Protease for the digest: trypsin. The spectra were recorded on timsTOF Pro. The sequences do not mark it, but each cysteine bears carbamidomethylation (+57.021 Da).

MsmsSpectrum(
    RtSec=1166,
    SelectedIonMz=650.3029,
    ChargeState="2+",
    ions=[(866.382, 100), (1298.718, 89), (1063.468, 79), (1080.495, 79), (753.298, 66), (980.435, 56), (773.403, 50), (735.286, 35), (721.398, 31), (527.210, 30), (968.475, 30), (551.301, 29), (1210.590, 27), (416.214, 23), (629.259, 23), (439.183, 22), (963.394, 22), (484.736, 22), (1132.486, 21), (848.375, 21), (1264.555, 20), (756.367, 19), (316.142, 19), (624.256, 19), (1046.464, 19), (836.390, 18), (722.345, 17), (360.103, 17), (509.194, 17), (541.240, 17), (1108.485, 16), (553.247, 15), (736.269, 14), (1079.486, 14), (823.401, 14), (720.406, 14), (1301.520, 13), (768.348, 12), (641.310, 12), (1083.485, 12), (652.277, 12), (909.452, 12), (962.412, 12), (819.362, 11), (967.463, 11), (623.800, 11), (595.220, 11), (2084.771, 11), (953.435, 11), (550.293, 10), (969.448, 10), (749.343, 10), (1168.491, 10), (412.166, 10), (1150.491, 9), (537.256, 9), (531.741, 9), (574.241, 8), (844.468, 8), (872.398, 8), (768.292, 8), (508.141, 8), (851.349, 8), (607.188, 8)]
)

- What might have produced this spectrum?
  QGEPDPELNTSL
Posterior probability: 99%

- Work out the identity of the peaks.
  416.21 is y4-H2O, 509.19 is b5-H2O, 527.21 is b5, 624.26 is b6, 641.31 is precursor-H2O^2, 735.29 is b7-H2O, 736.27 is b7-NH3, 753.30 is b7, 756.37 is y7-NH3, 773.40 is y7, 848.38 is b8-H2O, 866.38 is b8, 962.41 is b9-H2O, 963.39 is b9-NH3, 967.46 is y9-H2O, 968.48 is y9-NH3, 980.44 is b9, 1063.47 is b10-H2O, 1150.49 is b11-H2O, 1168.49 is b11

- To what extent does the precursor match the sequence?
  Taking 650.3068 as the calculated m/z, the error equals -6.0 ppm.

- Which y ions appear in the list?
  y7.